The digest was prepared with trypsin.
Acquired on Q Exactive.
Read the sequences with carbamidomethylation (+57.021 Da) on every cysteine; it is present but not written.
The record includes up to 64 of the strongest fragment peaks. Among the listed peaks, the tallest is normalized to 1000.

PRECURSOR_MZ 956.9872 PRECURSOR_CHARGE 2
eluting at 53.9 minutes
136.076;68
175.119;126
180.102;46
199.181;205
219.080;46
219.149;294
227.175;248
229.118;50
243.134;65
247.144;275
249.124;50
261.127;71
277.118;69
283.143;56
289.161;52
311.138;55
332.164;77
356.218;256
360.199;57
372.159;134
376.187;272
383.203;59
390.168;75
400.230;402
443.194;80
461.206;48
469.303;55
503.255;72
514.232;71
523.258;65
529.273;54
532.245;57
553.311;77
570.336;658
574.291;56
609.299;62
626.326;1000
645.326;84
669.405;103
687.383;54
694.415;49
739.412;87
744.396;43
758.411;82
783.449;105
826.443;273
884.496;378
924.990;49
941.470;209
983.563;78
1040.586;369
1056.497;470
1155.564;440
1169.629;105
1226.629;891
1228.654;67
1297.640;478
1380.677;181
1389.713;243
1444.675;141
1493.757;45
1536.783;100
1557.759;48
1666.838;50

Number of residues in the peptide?
17 amino acid residues.

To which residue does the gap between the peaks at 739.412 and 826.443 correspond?
The observed gap, 87.031, agrees with the residue mass of serine (S), 87.032.

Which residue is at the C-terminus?
Arginine (R).

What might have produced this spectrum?
LLELM(+15.99)AAVDDSIPEPQR (99%)

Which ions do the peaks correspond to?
{"175.119": "y1", "199.181": "a2", "219.080": "internal M(+15.99)A", "227.175": "b2", "243.134": "internal LE", "261.127": "internal LM(+15.99)", "332.164": "internal LM(+15.99)A", "356.218": "b3", "372.159": "internal ELM(+15.99)-H2O", "383.203": "y3-NH3", "390.168": "internal ELM(+15.99)", "400.230": "y3", "461.206": "internal ELM(+15.99)A", "469.303": "b4", "503.255": "internal LELM(+15.99)", "529.273": "y4", "609.299": "y5-NH3", "626.326": "y5", "694.415": "b7-CH4SO", "739.412": "y6", "758.411": "b7", "826.443": "y7", "924.990": "prec-CH4SO^2", "941.470": "y8", "1056.497": "y9", "1155.564": "y10", "1297.640": "y12", "1380.677": "y13-CH4SO", "1444.675": "y13", "1493.757": "y14-CH4SO", "1557.759": "y14"}

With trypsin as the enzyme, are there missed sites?
It has none.

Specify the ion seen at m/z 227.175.
Ion b2 is the peak at m/z 227.175: the first 2 residues (LL), charge 1+.

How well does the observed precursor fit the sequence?
The calculated m/z equals 956.9879; accordingly, the error equals -0.7 ppm.

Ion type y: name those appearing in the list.
y1, y3, y4, y5, y6, y7, y8, y9, y10, y12, y13 and y14.